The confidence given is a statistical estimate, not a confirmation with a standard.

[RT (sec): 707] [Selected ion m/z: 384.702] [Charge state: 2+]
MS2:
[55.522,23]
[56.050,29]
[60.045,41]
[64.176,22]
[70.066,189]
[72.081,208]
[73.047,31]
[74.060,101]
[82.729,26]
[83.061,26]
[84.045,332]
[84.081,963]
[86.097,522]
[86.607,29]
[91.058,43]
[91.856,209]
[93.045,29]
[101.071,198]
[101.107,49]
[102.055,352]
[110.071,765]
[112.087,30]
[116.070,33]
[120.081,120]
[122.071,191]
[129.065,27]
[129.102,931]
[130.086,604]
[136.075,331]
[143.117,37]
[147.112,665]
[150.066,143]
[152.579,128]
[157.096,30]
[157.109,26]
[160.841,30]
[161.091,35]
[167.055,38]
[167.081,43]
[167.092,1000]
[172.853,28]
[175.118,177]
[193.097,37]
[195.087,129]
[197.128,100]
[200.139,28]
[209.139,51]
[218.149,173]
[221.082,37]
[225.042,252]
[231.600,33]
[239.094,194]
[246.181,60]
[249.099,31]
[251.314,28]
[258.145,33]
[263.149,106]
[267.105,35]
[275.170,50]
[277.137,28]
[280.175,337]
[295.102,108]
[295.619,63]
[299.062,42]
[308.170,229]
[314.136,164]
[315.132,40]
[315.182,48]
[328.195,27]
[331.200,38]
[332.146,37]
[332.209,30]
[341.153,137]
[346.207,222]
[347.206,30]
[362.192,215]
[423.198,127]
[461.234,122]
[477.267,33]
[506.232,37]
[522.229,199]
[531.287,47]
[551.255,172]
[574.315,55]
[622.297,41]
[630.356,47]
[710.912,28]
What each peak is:
| m/z | ion |
|---|---|
| 147.11 | y_1+ +K |
| 218.15 | y_2+ +A |
| 275.17 | y_3+ +G |
| 346.21 | y_4+ +A |
| 461.23 | y_5+ +D |
| 574.32 | y_6+ +I |
| 195.09 | b_1+ +(+57.02)-H |
| 308.17 | b_2+ +I |
| 423.20 | b_3+ +D |
| 551.26 | b_5+ +AG |
| 622.30 | b_6+ +A |
| 129.10 | y_1-H2O+ |
| 130.09 | y_1-NH3+ |
| 200.14 | y_2-H2O+ |
| 258.15 | y_3-NH3+ |
| 328.20 | y_4-H2O+ |
| 167.09 | a_1+ |
| 280.18 | a_2+ |
| 101.07 | int(AG-CO) |
| 129.07 | int(AG) |
| 84.08 | immonium K-NH3 |
| 86.10 | immonium L/I |
| 101.11 | immonium K |
| 110.07 | immonium H |
What it could be:
- (+57.02)-HIDAGAK - highly likely, 85%
- H(+57.02)IDAGAK - less likely, 5%
The peaks do not settle the modification site.
Cleavages seen: 6 of 6 | Neutral mass: 767.389 Da | Residues the ladder does not order: none

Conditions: organism=Saccharomyces cerevisiae. Sample conditions: strain: S288c (ATCC 204508); material: tryptic digest of whole cells with spiked-in protein digests; spike-in mixture: sample 1. The sample was digested using trypsin. The instrument was Q Exactive, and the fragmentation method was HCD.